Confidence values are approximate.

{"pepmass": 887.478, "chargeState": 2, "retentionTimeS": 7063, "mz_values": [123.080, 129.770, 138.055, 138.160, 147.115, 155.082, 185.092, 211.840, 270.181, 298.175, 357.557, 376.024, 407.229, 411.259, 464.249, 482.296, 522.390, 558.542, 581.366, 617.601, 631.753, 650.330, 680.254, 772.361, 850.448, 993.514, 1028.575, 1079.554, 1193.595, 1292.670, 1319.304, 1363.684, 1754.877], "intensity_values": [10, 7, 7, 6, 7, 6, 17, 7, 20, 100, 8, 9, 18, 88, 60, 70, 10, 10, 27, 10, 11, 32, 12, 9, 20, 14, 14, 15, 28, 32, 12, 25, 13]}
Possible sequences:
#1 [Acetyl]-AALLAVNSAASLWGPYK - secure, 99%
Modified residues: acetylation on the N-terminus
Molecular formula: C83H128N20O23
Cleavages seen: 11 of 16
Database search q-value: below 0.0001
Source protein: Nucleoporin 205 (Nup205, B9EJ54)
Position in protein: 2-18
Neutral mass: 1772.941 Da
Residues the ladder does not order: A1-A2, S8-A10, S11-L12, P15-Y16
What each peak is:
147.115,y1
407.229,y3
464.249,y4
650.330,y5
850.448,y7
1079.554,y10
1193.595,y11
1292.670,y12
1363.684,y13
185.092,b2
298.175,b3
411.259,b4
482.296,b5
581.366,b6
270.181,a3
155.082,internal-GP

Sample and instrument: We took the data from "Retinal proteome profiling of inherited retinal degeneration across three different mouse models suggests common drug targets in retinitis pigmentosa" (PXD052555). The sample analysed here came from Mus musculus. Experimental condition: material: retina; genotype: wild type; health: healthy; time: postnatal day 38; setting: dark rearing to postnatal day 28, then cyclic light rearing for 9 days; sex: male. The protease used was trypsin. These are HCD spectra acquired on Q Exactive.